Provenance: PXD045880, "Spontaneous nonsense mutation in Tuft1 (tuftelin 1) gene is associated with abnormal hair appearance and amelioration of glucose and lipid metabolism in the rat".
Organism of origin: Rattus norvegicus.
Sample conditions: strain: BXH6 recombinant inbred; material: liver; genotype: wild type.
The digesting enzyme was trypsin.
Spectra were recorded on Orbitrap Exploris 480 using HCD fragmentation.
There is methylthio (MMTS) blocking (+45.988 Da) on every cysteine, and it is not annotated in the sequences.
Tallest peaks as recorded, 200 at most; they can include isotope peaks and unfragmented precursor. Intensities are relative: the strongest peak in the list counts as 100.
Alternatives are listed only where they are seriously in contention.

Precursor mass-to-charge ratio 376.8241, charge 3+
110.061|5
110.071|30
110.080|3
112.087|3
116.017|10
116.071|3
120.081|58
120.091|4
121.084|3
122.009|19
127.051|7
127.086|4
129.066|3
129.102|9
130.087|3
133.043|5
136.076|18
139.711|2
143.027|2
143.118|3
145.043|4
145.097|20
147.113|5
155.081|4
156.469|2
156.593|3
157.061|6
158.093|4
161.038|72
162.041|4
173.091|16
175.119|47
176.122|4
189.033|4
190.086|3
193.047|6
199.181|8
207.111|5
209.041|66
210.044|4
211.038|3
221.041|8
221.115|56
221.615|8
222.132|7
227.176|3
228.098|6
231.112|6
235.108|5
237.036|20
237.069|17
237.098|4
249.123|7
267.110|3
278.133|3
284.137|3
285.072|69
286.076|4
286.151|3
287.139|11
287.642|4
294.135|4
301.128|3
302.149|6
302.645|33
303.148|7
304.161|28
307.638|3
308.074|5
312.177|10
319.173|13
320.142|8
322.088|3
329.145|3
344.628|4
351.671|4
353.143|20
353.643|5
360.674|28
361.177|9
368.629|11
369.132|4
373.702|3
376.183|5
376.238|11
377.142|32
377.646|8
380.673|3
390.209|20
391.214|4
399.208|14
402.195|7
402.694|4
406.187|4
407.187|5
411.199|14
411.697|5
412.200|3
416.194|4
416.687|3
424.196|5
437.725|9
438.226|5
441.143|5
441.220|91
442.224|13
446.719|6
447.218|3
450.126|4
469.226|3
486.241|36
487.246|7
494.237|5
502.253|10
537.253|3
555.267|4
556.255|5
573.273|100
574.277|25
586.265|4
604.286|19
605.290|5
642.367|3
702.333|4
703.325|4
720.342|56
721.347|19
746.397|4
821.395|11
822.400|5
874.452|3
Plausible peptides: {"SCATFSSSHR": "99%"}
Formula: C44H69N15O16S2
Calculated mass: 1127.4488 Da
Bonds covered: 8 of 9
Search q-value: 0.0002
From protein: Protein transport protein Sec31A (Sec31a, Q9Z2Q1)
Protein positions: 59-68
Organism: Rattus norvegicus
Neutral mass: 1127.450 Da
Order not shown by the fragments: S1-C2
Labelled peaks:
mz,ion
110.071,imm(H)
112.087,imm(R-NH3)
120.081,imm(F)
121.084,imm(F) 13C
145.097,int(AT-CO)
155.081,int(AT-H2O)
156.593,y2^2
158.093,y1-NH3
173.091,int(AT)
175.119,y1
176.122,y1 13C
193.047,int(CA-CO)
209.041,a2
210.044,a2 13C
221.041,int(CA)
231.112,int(TF-H2O)
235.108,y4-NH3^2
237.036,b2
249.123,int(TF)
278.133,y5-H2O^2
287.139,y5^2
287.642,y5^2 13C
308.074,b3
312.177,y2
322.088,int(CAT)
351.671,y6-H2O^2
360.674,y6^2
361.177,y6^2 13C
399.208,y3
402.195,y7-H2O^2
402.694,y7-H2O^2 13C
411.199,y7^2
411.697,y7^2 13C
412.200,y7^2 13C2
446.719,y8^2
447.218,y8^2 13C
486.241,y4
487.246,y4 13C
555.267,y5-H2O
573.273,y5
574.277,y5 13C
702.333,y6-H2O
720.342,y6
721.347,y6 13C
821.395,y7
822.400,y7 13C